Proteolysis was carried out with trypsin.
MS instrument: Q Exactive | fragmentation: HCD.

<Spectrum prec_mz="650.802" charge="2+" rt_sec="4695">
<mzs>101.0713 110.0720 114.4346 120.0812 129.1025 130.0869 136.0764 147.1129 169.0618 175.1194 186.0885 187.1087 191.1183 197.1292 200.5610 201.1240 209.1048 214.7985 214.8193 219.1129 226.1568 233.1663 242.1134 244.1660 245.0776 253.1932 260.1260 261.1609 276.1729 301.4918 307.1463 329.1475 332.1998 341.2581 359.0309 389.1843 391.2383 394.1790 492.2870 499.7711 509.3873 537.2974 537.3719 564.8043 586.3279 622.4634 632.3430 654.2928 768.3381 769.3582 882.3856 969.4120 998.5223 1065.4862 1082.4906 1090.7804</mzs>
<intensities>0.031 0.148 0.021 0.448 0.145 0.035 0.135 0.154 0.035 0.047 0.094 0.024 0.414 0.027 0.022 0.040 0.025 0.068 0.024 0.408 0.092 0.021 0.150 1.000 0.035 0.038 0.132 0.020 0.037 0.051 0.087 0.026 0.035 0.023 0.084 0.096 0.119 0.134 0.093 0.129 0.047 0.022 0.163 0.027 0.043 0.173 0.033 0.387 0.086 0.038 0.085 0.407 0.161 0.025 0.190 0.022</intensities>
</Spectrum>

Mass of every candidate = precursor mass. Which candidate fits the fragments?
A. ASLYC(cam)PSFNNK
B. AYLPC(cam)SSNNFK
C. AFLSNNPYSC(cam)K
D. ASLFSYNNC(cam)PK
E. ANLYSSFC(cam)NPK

C
Ion matches (b and y): 2 for A, 1 for B, 10 for C, 3 for D and 3 for E.

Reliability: almost certain
Peak assignments: 120.0812 Imm-F, 129.1025 y1-H2O, 130.0869 y1-NH3, 136.0764 Imm-Y, 147.1129 y1, 191.1183 a2, 201.1240 internal LS, 219.1129 b2, 233.1663 internal FL-CO, 261.1609 internal FL, 307.1463 y2, 332.1998 b3, 394.1790 y3, 654.2928 y5, 768.3381 y6, 882.3856 y7, 969.4120 y8, 1065.4862 y9-NH3, 1082.4906 y9